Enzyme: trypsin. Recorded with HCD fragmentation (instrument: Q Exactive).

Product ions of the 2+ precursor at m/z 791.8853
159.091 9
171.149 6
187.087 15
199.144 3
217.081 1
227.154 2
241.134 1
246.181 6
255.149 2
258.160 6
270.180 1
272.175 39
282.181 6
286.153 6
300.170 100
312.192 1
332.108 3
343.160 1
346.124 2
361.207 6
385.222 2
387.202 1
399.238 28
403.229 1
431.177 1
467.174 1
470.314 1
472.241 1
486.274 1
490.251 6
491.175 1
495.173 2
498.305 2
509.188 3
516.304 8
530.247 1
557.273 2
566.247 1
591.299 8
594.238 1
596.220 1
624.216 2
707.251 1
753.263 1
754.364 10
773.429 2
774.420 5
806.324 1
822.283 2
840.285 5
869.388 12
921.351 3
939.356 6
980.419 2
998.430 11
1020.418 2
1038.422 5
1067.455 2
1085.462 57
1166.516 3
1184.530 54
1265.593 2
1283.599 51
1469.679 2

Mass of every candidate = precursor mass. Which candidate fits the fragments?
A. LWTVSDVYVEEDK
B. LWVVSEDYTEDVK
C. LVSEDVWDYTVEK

B; LWVVSEDYTEDVK.

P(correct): 0.99
Peak annotations:
y(2) +VK	246.181
y(3) +D	361.207
y(4) +E	490.251
y(5) +T	591.299
y(6) +Y	754.364
y(7) +D	869.388
y(8) +E	998.430
y(9) +S	1085.462
y(10) +V	1184.530
y(11) +V	1283.599
y(12) +W	1469.679
b(2) +LW	300.170
b(3) +V	399.238
b(4) +V	498.305
y(4)-18	472.241
y(8)-18	980.419
y(9)-18	1067.455
y(10)-18	1166.516
y(11)-18	1265.593
a(2)	272.175
a(4)	470.314
int(VV-28)	171.149
int(VV)	199.144
int(SE)	217.081
int(WV-28)	258.160
int(WV)	286.153
int(SED)	332.108
int(TED)	346.124
int(WVV)	385.222
int(VSED)	431.177
int(SEDY)	495.173
int(EDYT)	509.188
imm W	159.091